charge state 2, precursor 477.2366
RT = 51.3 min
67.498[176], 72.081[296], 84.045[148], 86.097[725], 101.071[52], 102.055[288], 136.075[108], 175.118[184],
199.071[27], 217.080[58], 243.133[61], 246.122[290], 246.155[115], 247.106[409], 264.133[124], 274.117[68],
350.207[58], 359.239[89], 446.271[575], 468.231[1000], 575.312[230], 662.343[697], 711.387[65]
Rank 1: QYSESLAR - 0.99
Mods: none
Molecular formula: C40H64N12O15
Calculated mass: 952.4614 Da
Mass error: -2.9 ppm
Bonds covered: 6 of 7
Taxon: Pseudomonas putida
Precursor neutral mass: 952.459 Da
Fragment assignments: 175.12 y1 +R; 246.16 y2 +A; 359.24 y3 +L; 446.27 y4 +S; 575.31 y5 +E; 662.34 y6 +S; 274.12 b2-18; 101.07 a1; 264.13 a2; 468.23 parent-18(2+); 199.07 internal-SE-18; 217.08 internal-SE; 84.05 imm. E-18; 86.10 imm. L/I; 102.06 imm. E; 136.08 imm. Y

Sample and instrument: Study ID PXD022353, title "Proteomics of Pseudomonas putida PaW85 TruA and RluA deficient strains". Sampled organism(s): Pseudomonas putida KT2440. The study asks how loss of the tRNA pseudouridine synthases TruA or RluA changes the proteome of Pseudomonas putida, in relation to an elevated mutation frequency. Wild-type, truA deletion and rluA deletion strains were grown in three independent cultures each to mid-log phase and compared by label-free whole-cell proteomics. Conditions of this sample: strain: PaW85 (KT2440 isogenic); material: whole cells; genotype: truA deletion; medium: M9 glucose + casamino acids; time: mid-log phase. The digestion used trypsin. MS used: LTQ Orbitrap XL.